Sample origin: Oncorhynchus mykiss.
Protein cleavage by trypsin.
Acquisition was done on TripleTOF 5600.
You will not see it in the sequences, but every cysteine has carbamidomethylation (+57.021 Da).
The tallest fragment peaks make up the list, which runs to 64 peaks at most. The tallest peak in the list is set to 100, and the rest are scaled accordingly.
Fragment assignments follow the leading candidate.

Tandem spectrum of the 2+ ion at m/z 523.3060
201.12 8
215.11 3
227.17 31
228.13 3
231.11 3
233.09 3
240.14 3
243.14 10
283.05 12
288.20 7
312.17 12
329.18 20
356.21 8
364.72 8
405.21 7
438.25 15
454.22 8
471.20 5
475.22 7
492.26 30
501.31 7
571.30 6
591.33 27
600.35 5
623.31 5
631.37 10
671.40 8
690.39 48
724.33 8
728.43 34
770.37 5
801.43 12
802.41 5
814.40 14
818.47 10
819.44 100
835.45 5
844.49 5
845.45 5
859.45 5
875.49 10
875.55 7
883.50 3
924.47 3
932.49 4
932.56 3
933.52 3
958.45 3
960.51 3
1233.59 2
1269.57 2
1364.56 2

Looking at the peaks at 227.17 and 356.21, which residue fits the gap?
The residue matching the gap of 129.04 is glutamate (E), residue mass 129.04.

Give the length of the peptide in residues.
It has 9 residues.

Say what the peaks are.
227.17 = b2 | 312.17 = y3-NH3 | 356.21 = b3 | 475.22 = y4-NH3 | 492.26 = y4 | 591.33 = y5 | 690.39 = y6 | 801.43 = y7-H2O | 802.41 = y7-NH3 | 819.44 = y7

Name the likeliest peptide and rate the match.
LLEVVYGPR (98%)

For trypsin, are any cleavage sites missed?
Zero.